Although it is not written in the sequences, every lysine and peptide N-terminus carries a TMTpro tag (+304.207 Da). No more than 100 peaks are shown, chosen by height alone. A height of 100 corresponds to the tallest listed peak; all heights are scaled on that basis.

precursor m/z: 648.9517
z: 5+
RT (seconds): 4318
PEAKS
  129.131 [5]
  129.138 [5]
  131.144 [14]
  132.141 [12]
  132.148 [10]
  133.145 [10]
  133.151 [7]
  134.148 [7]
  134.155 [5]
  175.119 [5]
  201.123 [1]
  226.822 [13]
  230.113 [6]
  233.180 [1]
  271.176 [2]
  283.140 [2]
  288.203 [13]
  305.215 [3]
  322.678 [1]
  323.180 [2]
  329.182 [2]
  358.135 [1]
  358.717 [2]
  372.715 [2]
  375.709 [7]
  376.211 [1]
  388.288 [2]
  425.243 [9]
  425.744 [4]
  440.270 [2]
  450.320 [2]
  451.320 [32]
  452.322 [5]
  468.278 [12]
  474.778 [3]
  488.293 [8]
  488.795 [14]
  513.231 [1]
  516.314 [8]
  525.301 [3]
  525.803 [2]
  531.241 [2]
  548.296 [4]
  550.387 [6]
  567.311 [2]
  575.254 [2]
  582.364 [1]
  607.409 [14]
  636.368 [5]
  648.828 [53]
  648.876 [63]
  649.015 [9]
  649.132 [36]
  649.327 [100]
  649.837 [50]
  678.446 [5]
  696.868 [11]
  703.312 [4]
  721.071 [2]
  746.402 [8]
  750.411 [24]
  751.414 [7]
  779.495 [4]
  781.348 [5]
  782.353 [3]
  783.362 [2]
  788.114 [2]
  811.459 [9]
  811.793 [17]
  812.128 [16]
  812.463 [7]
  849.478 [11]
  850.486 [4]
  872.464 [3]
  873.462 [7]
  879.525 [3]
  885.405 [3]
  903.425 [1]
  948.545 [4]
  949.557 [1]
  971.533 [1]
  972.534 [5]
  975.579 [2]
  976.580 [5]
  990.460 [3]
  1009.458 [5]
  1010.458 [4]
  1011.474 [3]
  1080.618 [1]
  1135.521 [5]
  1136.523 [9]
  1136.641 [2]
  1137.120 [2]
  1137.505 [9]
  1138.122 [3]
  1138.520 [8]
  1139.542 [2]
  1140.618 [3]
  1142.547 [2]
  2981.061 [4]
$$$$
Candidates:
#1 YPANVVTQAGNDAQVTQVSDVTAGVK 0.99
Elemental formula: C128[13C]14H232N34[15N]4O47
Monoisotopic mass: 3239.7283 Da
Error: -1.9 ppm
Share of listed intensity explained: 28%
Protein match: EF-hand domain-containing protein (Bd2723, Q6MJP7)
Protein's organism: Bdellovibrio bacteriovorus
Measured neutral mass: 3239.722 Da
Order not fixed by the main ion series: P2-A3, T7-V18, S19-V21
Marked peaks: 451.32: y1+, 750.41: b4+, 131.14: reporter, 607.41: y3+, 132.14: reporter, 468.28: b1+, 849.48: b5+, 133.15: reporter, 132.15: reporter, 488.29: y7-H2O++, 134.15: reporter, 133.15: reporter, 751.41: b4+ isotope, 550.39: y2+, 230.11: TAG internal, 678.45: y4+, 134.16: reporter, 636.37: b3+, 129.14: reporter, 129.13: reporter, 452.32: y1+ isotope, 948.55: b6+, 779.50: y5+, 850.49: b5+ isotope, 305.22: whole tag, 975.58: y7-H2O+, 329.18: VTQ internal, 283.14: PAN internal, 358.14: AGND internal, 1080.62: y8+, 949.56: b6+ isotope

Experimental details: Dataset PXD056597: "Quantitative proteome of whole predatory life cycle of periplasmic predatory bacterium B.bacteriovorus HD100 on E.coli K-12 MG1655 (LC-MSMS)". Species of origin: Bdellovibrio bacteriovorus HD100. The sample: strain: HD100 and K-12 MG1655; material: cell pellet; genotype: wild type; medium: Ca/HEPES buffer. Enzymatic digestion was performed using trypsin. Measured on Orbitrap Fusion Lumos.